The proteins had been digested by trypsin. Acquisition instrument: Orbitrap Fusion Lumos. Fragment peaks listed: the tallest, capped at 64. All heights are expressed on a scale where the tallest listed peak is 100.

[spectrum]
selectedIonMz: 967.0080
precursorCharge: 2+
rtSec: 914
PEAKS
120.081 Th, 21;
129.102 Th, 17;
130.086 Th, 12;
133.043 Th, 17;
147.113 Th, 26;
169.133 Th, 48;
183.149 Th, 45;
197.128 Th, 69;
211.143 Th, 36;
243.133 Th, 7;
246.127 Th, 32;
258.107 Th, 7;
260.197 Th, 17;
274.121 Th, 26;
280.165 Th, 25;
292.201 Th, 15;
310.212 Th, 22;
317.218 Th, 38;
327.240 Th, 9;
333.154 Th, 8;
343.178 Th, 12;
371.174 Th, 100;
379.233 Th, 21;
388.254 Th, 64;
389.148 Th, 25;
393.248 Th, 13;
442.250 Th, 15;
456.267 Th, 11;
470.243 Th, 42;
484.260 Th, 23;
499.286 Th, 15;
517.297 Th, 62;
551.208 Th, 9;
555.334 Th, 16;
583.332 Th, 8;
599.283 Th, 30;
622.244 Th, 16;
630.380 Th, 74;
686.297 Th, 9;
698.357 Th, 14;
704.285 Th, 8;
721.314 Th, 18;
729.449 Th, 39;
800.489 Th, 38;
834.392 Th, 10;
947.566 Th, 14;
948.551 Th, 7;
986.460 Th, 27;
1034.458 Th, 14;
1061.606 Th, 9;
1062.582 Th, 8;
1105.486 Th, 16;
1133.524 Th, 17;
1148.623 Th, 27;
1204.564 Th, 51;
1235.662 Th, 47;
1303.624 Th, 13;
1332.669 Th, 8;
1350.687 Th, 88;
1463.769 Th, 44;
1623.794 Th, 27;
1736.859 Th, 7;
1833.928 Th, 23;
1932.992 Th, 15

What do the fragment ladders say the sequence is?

Precursor at m/z 967.0080 and 2+, hence neutral mass 1932.001 Da.

The y ions, taken from the C-terminus, build up from water plus a proton (19.018):
y1 147.113: +128.095 = K
y2 260.197: +113.084 = L/I
y3 317.218: +57.021 = G
y4 388.254: +71.036 = A
y5 517.297: +129.043 = E
y6 630.380: +113.083 = L/I
y7 729.449: +99.069 = V
y8 800.489: +71.040 = A
y10 1061.606: +261.117 = possibly F + N
y11 1148.623: +87.017 = S
y12 1235.662: +87.039 = S
y13 1350.687: +115.025 = D
y14 1463.769: +113.082 = L/I
y15 1623.794: +160.025 = C(+57.02)
y17 1833.928: +210.134 = possibly L/I + P
What is left from the last y ion to MH+: 99.08 = V

Start at 1.007 (a proton) and follow the b series from the N-terminus:
b2 197.128: +196.121 = possibly P + V
b3 310.212: +113.084 = L/I
b4 470.243: +160.031 = C(+57.02)
b5 583.332: +113.089 = L/I
b6 698.357: +115.025 = D
b? 986.460: +288.103 = possibly C(+57.02) + Q
b? 1133.524: +147.064 = F
b? 1204.564: +71.040 = A
b? 1303.624: +99.060 = V

Joining the ladders at b 197.128 and y 1833.928: 97.04 = P
Joining the ladders at b 986.460 and y 1061.606: 114.05 = N

The matching sequence is VPLC[+57.0215]IDSSNFAVIEAGLK, which has a calculated mass of 1932.003 Da. Telling L from I takes more than these masses.

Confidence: high
Peak identities: 147.113 (y1) | 260.197 (y2) | 317.218 (y3) | 388.254 (y4) | 517.297 (y5) | 630.380 (y6) | 729.449 (y7) | 800.489 (y8) | 1061.606 (y10) | 1148.623 (y11) | 1235.662 (y12) | 1350.687 (y13) | 1463.769 (y14) | 1623.794 (y15) | 1833.928 (y17) | 197.128 (b2) | 310.212 (b3) | 470.243 (b4) | 583.332 (b5) | 698.357 (b6) | 986.460 (b9) | 1133.524 (b10) | 1204.564 (b11) | 1303.624 (b12) | 129.102 (y1-H2O) | 130.086 (y1-NH3) | 499.286 (y5-H2O) | 1332.669 (y13-H2O) | 292.201 (b3-H2O) | 169.133 (a2) | 442.250 (a4) | 555.334 (a5) | 183.149 (internal PL-CO) | 211.143 (internal PL) | 243.133 (internal IE) | 246.127 (internal LC[+57.0215]-CO) | 258.107 (internal EAG) | 274.121 (internal LC[+57.0215]) | 333.154 (internal NFA) | 371.174 (internal PLC[+57.0215]) | 389.148 (internal C[+57.0215]ID) | 484.260 (internal PLC[+57.0215]I) | 599.283 (internal PLC[+57.0215]ID) | 120.081 (imm(F)) | 133.043 (imm(C(cam)))